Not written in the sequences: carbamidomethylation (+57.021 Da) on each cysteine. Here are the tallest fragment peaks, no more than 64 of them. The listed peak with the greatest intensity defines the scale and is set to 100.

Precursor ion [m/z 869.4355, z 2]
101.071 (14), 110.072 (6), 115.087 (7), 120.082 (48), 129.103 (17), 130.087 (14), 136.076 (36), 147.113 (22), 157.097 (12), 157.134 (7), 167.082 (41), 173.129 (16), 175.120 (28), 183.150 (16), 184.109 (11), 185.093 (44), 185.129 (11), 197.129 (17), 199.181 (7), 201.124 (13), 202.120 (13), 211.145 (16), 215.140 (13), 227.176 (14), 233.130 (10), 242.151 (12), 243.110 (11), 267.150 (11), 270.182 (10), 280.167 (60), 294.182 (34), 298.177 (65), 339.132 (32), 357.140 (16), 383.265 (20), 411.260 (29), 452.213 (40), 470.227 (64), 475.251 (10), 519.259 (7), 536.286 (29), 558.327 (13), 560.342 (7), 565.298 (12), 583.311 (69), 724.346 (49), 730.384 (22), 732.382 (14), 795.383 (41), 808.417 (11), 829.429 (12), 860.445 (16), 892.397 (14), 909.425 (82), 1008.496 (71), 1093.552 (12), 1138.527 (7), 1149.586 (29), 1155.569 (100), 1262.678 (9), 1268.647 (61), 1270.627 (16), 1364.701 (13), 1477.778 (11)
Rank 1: GDPSLLFVNAGMNQFK, probability 0.99
Monoisotopic mass: 1736.8556 Da | Precursor error: +0.5 ppm | Precursor neutral mass: 1736.856 Da
Fragment assignments:
101.071,Q immonium
120.082,F immonium
129.103,y1-18
130.087,y1-17
147.113,y1
157.097,internal-PS-28
167.082,internal-PS-18
173.129,internal-SL-28
185.093,internal-PS
199.181,internal-LL-28
201.124,internal-SL
227.176,internal-LL
243.110,internal-NQ
280.167,internal-PSL-18
294.182,y2
298.177,internal-PSL
339.132,b4-18
357.140,b4
411.260,internal-PSLL
452.213,b5-18
470.227,b5
519.259,y4-17
536.286,y4
558.327,internal-PSLLF
565.298,b6-18
583.311,b6
724.346,y6
730.384,b7
795.383,y7
892.397,y8-17
909.425,y8
1008.496,y9
1138.527,y10-17
1155.569,y10
1268.647,y11
1364.701,y12-17

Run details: Taxon: Homo sapiens. Recorded for this sample: material: colorectal tissue, microdissected cells (FFPE); clinical group: cancer. Digestion was done with trypsin. Acquired with HCD fragmentation.